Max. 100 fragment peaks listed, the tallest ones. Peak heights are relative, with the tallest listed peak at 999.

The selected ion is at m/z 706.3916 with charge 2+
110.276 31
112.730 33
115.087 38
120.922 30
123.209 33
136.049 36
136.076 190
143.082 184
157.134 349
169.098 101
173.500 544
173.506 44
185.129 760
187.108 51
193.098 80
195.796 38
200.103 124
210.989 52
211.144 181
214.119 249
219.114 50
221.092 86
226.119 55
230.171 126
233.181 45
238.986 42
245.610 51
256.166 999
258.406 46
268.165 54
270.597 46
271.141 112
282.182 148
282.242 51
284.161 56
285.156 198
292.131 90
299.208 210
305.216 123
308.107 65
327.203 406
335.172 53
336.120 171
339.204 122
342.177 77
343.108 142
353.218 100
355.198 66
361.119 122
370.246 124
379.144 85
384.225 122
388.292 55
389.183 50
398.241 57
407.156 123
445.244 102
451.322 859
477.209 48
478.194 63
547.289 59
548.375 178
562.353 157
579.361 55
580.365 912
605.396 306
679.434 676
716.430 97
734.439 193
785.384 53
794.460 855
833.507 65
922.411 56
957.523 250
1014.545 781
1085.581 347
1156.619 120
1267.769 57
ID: ALAAAGYDVEK[TMTpro]
P(correct): 99%
Modifications: a TMTpro tag on K11
Chemical formula: C57[13C]7H103N13[15N]2O20
Theoretical neutral mass: 1410.7679 Da
Error: +0.5 ppm
Explained intensity: 68%
Bonds covered: 9 of 10
Neutral mass: 1410.769 Da
What each peak is: 115.087 = internal AA-CO, 136.076 = immonium Y, 143.082 = internal AA, 157.134 = a2, 185.129 = b2, 193.098 = internal GY-CO, 200.103 = internal AAG, 214.119 = internal AAA, 221.092 = internal GY, 256.166 = b3, 271.141 = internal AAAG, 292.131 = internal AGY, 299.208 = a4, 305.216 = tag ion, 327.203 = b4, 336.120 = internal GYD, 370.246 = a5, 398.241 = b5, 407.156 = internal AGYD, 451.322 = y1, 562.353 = y2-H2O, 580.365 = y2, 679.434 = y3, 794.460 = y4, 957.523 = y5, 1014.545 = y6, 1085.581 = y7, 1156.619 = y8

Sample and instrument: Taxonomy: Mus musculus. Peptides were generated by digestion with trypsin. Data were collected with HCD fragmentation on Orbitrap Fusion.